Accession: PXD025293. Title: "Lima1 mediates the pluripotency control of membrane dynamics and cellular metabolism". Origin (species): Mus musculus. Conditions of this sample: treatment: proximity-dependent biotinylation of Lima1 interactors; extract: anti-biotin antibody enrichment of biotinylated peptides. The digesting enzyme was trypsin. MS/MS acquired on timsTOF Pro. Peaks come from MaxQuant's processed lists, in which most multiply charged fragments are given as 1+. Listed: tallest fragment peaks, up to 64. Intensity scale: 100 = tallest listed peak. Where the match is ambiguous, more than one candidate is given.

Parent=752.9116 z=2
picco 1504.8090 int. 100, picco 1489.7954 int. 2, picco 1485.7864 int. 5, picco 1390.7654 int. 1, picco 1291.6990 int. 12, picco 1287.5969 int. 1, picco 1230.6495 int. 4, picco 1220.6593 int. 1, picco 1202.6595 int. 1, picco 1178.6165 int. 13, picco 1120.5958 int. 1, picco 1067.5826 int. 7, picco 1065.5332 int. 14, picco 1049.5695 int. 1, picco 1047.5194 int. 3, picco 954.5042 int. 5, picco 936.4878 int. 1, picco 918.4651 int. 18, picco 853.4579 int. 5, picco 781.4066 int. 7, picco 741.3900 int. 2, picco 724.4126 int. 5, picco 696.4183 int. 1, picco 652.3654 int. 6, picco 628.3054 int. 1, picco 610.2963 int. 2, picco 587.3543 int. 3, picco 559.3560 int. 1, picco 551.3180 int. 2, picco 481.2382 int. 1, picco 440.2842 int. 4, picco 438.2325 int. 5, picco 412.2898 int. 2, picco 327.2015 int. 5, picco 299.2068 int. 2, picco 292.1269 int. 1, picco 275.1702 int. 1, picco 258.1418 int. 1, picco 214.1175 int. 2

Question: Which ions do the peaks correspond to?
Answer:
y2 275.1702
y3 438.2325
y4 551.3180
y5 652.3654
y6 781.4066
y7 918.4651
y8 1065.5332
y9 1178.6165
y10 1291.6990
y11 1390.7654
b3 214.1175
b4 327.2015
b5 440.2842
b6 587.3543
b7 724.4126
b8 853.4579
b9 954.5042
b10 1067.5826
b11 1230.6495
y2-NH3 258.1418
y8-H2O 1047.5194
b9-H2O 936.4878
b10-H2O 1049.5695
a4 299.2068
a5 412.2898
a6 559.3560
a7 696.4183
a11 1202.6595
prec 1504.8090
int. YQ 292.1269
int. HETL 481.2382

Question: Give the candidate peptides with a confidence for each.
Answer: GGVILFHETLYQK, probability 99%

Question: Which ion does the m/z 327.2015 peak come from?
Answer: Ion b4 is the peak at m/z 327.2015: the first 4 residues (GGVI), charge 1+.